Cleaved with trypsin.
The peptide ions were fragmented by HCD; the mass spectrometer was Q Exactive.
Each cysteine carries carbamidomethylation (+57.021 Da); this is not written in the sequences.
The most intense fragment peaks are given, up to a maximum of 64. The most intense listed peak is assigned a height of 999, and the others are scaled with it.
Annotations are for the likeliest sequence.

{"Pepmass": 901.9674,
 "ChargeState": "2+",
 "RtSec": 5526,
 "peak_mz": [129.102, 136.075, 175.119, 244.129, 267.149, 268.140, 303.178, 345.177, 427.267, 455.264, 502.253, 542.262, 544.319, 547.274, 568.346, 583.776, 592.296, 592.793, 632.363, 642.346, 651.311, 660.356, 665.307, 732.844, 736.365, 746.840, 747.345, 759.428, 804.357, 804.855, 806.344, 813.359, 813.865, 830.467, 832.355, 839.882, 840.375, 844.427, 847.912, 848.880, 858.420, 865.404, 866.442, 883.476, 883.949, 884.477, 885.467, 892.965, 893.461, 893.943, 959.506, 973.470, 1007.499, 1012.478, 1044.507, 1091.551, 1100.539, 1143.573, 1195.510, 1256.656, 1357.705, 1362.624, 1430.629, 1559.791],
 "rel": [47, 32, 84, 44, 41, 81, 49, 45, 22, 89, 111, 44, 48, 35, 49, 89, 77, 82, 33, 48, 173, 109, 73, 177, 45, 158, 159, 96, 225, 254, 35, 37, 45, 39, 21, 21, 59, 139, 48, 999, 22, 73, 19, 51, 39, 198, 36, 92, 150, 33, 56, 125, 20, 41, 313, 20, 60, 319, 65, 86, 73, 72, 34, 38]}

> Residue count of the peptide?
Residue count: 18.

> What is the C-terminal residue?
R, arginine.

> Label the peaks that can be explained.
175.119 y1+, 244.129 b2+, 303.178 y3+, 345.177 b3+, 544.319 y6+, 547.274 b5+, 632.363 a6+, 642.346 b6-H2O+, 660.356 b6+, 759.428 b7+, 830.467 b8+, 844.427 y9+, 892.965 prec-H2O++, 893.461 prec-NH3++, 959.506 b9+, 973.470 y10+, 1044.507 y11+, 1143.573 y12+, 1256.656 y13+, 1357.705 y14+, 1559.791 y16+

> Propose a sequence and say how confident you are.
1. KDTTTIVAEGNEAAVGAR	0.99

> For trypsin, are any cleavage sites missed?
Count: 1. Location: after K1.

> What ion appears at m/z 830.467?
m/z 830.467 is identified as b8+, representing the first 8 residues (KDTTTIVA), charge 1+.